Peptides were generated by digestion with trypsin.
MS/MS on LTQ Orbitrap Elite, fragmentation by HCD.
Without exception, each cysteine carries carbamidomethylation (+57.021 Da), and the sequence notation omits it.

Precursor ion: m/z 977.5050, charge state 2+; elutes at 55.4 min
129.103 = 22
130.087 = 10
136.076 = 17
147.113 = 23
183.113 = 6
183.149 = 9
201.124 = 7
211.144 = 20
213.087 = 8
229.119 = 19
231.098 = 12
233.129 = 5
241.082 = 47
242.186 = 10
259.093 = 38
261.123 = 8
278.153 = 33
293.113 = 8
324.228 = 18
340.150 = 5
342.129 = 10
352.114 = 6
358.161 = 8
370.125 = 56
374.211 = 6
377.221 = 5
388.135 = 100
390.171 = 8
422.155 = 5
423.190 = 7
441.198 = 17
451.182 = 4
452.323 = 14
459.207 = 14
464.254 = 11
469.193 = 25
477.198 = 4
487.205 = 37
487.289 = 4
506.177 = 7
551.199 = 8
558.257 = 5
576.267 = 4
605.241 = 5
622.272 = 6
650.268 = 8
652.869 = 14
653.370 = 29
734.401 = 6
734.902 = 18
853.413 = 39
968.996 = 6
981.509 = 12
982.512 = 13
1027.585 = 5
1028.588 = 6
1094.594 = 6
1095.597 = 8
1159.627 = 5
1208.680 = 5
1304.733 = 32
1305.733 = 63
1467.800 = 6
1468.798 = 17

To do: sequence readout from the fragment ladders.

The neutral mass calculated from the precursor m/z 977.5050 and charge 2+ is 1952.995 Da.

y series, C-terminal residue first, counted from water plus a proton (19.018):
y1 147.113: +128.095 = K
y2 278.153: +131.040 = M
y3 377.221: +99.068 = V
y4 464.254: +87.033 = S
y 853.413: +389.159 = a gap that this step does not resolve
y 981.509: +128.096 = K
y 1094.594: +113.085 = L/I
y 1304.733: +210.139 = a gap that may be L/I + P (this step gives no order)
y 1467.800: +163.067 = Y
MH+ minus the last y ion: 486.20 = a gap that this step does not resolve

b series, N-terminal end first, starting from the mass of a proton (1.007):
b2 259.093: +258.086 = tentatively E + E
b3 388.135: +129.042 = E
b4 487.205: +99.070 = V
b5 650.268: +163.063 = Y

From these steps alone: [258.086 Da]EVY[210.139 Da]LK[389.159 Da]SVMK. Any L could be I.

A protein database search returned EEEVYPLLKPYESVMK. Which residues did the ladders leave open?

EE accounts for the 258.086 gap (calc. 258.085).
PL accounts for the 210.139 gap (calc. 210.137).
PYE accounts for the 389.159 gap (calc. 389.159).
The whole peptide comes to 1952.981 Da, against 1952.995 measured.

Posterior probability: 0.99
Assignments: y(1) = 147.113, y(2) = 278.153, y(3) = 377.221, y(4) = 464.254, y(7) = 853.413, y(8) = 981.509, y(9) = 1094.594, y(11) = 1304.733, y(11)^2 = 652.869, y(12) = 1467.800, y(12)^2 = 734.401, b(2) = 259.093, b(3) = 388.135, b(4) = 487.205, b(5) = 650.268, y(1)-H2O = 129.103, y(1)-NH3 = 130.087, y(5)-NH3 = 576.267, b(2)-H2O = 241.082, b(3)-H2O = 370.125, b(4)-H2O = 469.193, a(2) = 231.098, a(4) = 459.207, a(5) = 622.272, int(PL-CO) = 183.149, int(EV-CO) = 201.124, int(PL) = 211.144, int(EV) = 229.119, int(YP-CO) = 233.129, int(LK) = 242.186, int(YP) = 261.123, int(YE) = 293.113, int(PLL) = 324.228, int(EEV-H2O) = 340.150, int(EEV) = 358.161, int(PLLK) = 452.323, int(PYES) = 477.198, int(YPLL) = 487.289, imm(Y) = 136.076, y(8) iso1 = 982.512, y(9) iso1 = 1095.597